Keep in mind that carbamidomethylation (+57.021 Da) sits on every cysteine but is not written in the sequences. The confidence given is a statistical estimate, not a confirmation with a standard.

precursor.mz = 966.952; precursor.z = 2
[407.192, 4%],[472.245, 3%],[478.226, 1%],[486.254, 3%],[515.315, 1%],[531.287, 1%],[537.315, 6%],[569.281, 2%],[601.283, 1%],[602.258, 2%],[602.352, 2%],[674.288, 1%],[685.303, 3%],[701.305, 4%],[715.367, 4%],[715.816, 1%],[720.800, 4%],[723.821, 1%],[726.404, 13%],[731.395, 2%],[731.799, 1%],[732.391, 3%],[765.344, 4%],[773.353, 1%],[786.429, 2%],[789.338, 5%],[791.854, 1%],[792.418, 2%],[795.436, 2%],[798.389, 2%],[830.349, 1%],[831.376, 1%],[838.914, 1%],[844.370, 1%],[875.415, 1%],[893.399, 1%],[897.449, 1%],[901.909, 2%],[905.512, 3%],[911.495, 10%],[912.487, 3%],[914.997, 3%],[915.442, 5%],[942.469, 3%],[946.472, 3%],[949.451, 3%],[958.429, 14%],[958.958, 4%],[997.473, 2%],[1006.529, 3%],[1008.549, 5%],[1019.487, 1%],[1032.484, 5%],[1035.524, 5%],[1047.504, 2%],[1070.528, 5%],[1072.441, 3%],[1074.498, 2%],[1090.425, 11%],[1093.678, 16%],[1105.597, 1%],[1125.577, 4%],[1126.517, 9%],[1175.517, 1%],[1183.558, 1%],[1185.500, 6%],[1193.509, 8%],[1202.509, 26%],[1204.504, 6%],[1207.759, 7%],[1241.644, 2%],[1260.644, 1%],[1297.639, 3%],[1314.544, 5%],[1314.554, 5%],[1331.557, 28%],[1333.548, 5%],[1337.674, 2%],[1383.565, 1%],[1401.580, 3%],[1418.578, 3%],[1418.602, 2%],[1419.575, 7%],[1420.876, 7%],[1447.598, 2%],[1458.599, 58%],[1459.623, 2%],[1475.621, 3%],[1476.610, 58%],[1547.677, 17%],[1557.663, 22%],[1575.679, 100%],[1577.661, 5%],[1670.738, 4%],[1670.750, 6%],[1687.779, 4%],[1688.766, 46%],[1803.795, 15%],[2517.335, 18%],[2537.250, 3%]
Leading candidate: EGNDLYHEMIESGVINL
Probability correct: 35%
Neutral mass: 1931.889 Da
Annotated peaks: 515.315 -> y5, 602.352 -> y6, 674.288 -> b6-18, 731.395 -> y7, 844.370 -> b15^2+, 958.429 -> prec-17^2+, 1185.500 -> b10-17, 1202.509 -> b10, 1241.644 -> y11, 1314.544 -> b11-17, 1331.557 -> b11, 1401.580 -> b12-17, 1418.578 -> b12, 1458.599 -> b13-17, 1475.621 -> b13, 1557.663 -> b14-17, 1670.738 -> b15-17, 1687.779 -> b15

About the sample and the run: The sample was taken from Mus musculus. Sample conditions: strain: NOD; material: pancreatic islets. Cleavage enzyme: trypsin. Data acquired on timsTOF. Multiply charged fragments may be listed at their singly charged m/z, since the data were charge-deconvoluted.